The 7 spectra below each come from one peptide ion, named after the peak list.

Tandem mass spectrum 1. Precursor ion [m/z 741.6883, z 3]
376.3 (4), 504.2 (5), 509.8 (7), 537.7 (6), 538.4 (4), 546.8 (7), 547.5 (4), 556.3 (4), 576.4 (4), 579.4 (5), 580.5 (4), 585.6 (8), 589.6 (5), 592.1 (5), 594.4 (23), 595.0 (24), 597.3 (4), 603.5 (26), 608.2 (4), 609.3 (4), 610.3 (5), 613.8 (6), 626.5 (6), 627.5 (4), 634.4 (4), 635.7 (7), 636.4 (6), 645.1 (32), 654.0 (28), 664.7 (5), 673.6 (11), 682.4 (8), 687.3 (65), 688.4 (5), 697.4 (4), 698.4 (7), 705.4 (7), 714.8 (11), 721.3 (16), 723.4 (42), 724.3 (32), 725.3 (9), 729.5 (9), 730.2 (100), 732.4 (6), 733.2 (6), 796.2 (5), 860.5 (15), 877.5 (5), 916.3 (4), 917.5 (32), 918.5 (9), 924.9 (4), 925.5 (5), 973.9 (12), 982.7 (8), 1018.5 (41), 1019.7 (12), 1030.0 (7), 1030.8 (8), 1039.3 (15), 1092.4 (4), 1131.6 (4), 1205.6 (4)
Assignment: AYRQDGADNTLTGINEEDLK
ID confidence: 0.99
Chemical formula: C92H147N27O37 | Monoisotopic mass: 2222.0451 Da | Matched intensity: 34% | Residues the ladder does not order: A1-D5, G6-D8, N9-T10, I14-E16, E17-D18
Assignments: y4 504.2, y8 917.5, y9 1018.5, y10 1131.6, b5 634.4, b8 877.5, b10 1092.4, b10++ 546.8, b11 1205.6, b11++ 603.5, b12++ 654.0, b13++ 682.4, b18++ 982.7, b19++ 1039.3, y6-H2O 729.5, b11-H2O++ 594.4, y7 or b16++ 860.5, b18-H2O++ or b18-NH3++ 973.9, y8 iso1 918.5, y9 iso1 1019.7

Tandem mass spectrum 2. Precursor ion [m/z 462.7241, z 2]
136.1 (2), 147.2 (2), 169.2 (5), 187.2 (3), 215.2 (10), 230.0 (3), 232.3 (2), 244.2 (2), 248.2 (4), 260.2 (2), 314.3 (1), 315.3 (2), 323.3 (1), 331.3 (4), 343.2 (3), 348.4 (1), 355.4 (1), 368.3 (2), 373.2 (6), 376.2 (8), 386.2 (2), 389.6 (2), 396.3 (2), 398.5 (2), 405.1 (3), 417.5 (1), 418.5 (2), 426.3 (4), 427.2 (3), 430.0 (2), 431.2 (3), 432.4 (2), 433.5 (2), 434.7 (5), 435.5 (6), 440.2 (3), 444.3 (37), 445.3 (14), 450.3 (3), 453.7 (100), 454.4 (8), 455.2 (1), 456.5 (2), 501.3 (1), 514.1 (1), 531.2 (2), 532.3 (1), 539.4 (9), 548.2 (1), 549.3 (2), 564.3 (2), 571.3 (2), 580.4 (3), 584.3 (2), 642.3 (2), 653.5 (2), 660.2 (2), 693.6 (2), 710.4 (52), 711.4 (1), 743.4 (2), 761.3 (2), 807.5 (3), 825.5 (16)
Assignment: VDGNYGATK
ID confidence: 0.99
Chemical formula: C39H61N11O15 | Monoisotopic mass: 923.4349 Da | Matched intensity: 55% | Residues the ladder does not order: G3-N4, G6-A7, T8-K9
Assignments: y2 248.2, y4 376.2, y5 539.4, y7 710.4, y8 825.5, b2 215.2, b5 549.3, b5-H2O 531.2, a2 187.2, a3 244.2, p-H2O++ 453.7, y7 iso1 711.4

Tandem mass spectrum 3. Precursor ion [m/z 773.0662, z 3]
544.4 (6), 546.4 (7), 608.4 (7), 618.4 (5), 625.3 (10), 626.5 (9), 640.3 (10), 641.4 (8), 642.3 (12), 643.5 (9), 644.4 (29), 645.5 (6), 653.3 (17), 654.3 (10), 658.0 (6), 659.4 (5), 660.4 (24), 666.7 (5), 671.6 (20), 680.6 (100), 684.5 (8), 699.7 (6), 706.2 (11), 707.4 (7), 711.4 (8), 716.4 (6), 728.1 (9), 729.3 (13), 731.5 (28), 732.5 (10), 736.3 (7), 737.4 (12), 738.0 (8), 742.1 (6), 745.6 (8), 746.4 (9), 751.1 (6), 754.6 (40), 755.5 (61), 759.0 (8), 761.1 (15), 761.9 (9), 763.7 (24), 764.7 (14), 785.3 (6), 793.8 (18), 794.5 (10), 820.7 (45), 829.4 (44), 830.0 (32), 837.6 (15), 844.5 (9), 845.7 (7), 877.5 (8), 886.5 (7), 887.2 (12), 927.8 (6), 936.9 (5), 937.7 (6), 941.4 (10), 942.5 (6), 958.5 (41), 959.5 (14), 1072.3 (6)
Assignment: ALFITNPSNPPSYALSPETAAR
ID confidence: 0.90
Chemical formula: C104H161N27O33 | Monoisotopic mass: 2316.1750 Da | Matched intensity: 39% | Residues the ladder does not order: A1-T5, P7-N9, P10-L15, P17-A21
Assignments: y6 644.4, y7 731.5, y13++ 680.6, y16++ 829.4, b5 546.4, b6 660.4, b9 958.5, b16++ 837.6, b21++ 1072.3, b6-H2O 642.3, y14++ or b14++ 737.4, y8 or b8 844.5, b9-NH3 or b18-H2O++ 941.4, y6 iso1 645.5, y7 iso1 732.5, b9 iso1 959.5

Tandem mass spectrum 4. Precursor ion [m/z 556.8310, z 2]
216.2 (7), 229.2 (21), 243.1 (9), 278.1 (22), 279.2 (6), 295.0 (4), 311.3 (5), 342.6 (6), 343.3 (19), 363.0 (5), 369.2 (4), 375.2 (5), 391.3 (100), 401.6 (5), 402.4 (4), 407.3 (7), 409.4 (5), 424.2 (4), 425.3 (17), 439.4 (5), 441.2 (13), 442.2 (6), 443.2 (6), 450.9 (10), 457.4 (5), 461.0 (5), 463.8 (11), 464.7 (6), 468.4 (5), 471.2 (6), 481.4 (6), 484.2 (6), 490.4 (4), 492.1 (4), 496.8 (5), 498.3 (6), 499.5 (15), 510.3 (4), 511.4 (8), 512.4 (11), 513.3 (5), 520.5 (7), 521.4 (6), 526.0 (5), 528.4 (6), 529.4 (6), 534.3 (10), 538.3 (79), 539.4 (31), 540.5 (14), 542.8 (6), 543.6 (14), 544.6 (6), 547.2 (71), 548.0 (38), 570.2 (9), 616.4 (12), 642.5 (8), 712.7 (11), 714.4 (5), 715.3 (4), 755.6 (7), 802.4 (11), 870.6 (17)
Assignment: IEDLVPSIVK
ID confidence: 0.90
Chemical formula: C51H89N11O16 | Monoisotopic mass: 1111.6489 Da | Matched intensity: 12% | Residues the ladder does not order: I1-E2, P6-K10
Assignments: y5 543.6, y6 642.5, y7 755.6, y8 870.6, b2 243.1, b4 471.2, b5 570.2, y2-NH3 229.2, y5 iso1 544.6

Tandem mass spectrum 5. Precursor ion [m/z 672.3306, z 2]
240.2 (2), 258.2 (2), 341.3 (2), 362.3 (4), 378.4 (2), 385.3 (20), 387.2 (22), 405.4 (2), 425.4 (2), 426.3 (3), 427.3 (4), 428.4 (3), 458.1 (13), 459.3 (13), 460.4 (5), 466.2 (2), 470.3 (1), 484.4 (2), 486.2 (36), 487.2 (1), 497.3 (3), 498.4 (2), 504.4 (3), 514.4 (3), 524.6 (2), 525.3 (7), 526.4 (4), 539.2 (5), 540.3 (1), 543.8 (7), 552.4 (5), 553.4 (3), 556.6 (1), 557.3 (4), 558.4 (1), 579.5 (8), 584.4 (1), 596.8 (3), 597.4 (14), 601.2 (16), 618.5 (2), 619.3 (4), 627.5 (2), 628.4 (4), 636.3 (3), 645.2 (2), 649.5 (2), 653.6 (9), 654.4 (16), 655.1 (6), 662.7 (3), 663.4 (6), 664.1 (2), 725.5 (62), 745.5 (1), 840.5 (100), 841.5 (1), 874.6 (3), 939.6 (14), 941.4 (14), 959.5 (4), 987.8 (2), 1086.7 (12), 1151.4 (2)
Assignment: EQFVDPNEPIR
ID confidence: 0.99
Chemical formula: C59H90N16O20 | Monoisotopic mass: 1342.6517 Da | Matched intensity: 61% | Residues the ladder does not order: E1-Q2, P9-R11
Assignments: y3 385.3, y4 514.4, y5 628.4, y6 725.5, y7 840.5, y8 939.6, y9 1086.7, b2 258.2, b3 405.4, b4 504.4, b5 619.3, b8 959.5, y4-NH3 497.3, b2-H2O 240.2, b3-H2O 387.2, b4-H2O 486.2, b8-H2O 941.4, p-H2O++ 663.4, b4-H2O iso1 487.2, y7 iso1 841.5

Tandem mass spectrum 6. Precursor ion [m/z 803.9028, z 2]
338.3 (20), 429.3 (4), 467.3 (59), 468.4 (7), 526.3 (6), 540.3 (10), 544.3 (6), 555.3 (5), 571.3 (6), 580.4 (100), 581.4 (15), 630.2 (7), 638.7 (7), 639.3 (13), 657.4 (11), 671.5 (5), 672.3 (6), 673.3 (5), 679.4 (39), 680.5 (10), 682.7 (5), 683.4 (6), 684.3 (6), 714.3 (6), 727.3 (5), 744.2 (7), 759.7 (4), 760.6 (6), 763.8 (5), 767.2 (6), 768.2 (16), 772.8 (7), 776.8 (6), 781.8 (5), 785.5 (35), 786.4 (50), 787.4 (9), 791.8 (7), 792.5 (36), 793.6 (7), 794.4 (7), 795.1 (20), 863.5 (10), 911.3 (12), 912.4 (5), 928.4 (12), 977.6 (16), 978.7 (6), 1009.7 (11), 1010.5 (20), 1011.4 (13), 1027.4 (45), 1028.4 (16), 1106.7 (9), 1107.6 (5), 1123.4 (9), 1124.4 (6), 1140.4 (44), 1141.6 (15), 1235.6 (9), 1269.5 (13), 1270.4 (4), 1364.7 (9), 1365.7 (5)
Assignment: LEEEENALVIEYR
ID confidence: 0.99
Chemical formula: C70H111N17O26 | Monoisotopic mass: 1605.7886 Da | Matched intensity: 67% | Residues the ladder does not order: L1-E2, Y12-R13
Assignments: y2 338.3, y3 467.3, y4 580.4, y5 679.4, y6 792.5, y7 863.5, y8 977.6, y9 1106.7, y10 1235.6, y11 1364.7, b5 630.2, b6 744.2, b8 928.4, b9 1027.4, b10 1140.4, b11 1269.5, b6-NH3 727.3, b8-NH3 911.3, b9-NH3 1010.5, p-H2O++ 795.1, y3 iso1 468.4, y4 iso1 581.4, y5 iso1 680.5, y6 iso1 793.6, b8-NH3 iso1 912.4, y8 iso1 978.7, b9-NH3 iso1 1011.4, b9 iso1 1028.4, y9 iso1 1107.6, b10 iso1 1141.6, b11 iso1 1270.4, y11 iso1 1365.7

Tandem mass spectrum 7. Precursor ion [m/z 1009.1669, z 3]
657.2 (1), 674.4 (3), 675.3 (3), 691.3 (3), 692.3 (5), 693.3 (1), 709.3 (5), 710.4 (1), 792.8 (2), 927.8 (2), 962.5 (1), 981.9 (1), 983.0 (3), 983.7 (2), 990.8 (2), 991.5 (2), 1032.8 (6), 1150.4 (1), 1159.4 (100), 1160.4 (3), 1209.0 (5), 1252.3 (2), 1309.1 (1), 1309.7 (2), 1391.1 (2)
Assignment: MNYNSVPGVVYTNPEVAGVGKTEEELTK
ID confidence: 0.90
Chemical formula: C132H209N33O46S | Monoisotopic mass: 3024.4750 Da | Matched intensity: 83% | Residues the ladder does not order: M1-N2, Y3-S5, P7-V9, Y11-K28
Assignments: y18++ 983.0, y19++ 1032.8, y22++ 1159.4, y23++ 1209.0, y26++ 1391.1, b6 709.3, b6-H2O 691.3, b6-NH3 692.3, b6-NH3 iso1 693.3, b6 iso1 710.4

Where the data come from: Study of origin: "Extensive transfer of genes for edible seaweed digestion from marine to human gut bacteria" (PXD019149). Biological source: Bacteroides thetaiotaomicron. The digest was prepared with trypsin. Mass spectrometer used: LTQ Orbitrap Classic. MS2 resolution: low (0.5 m/z tolerance).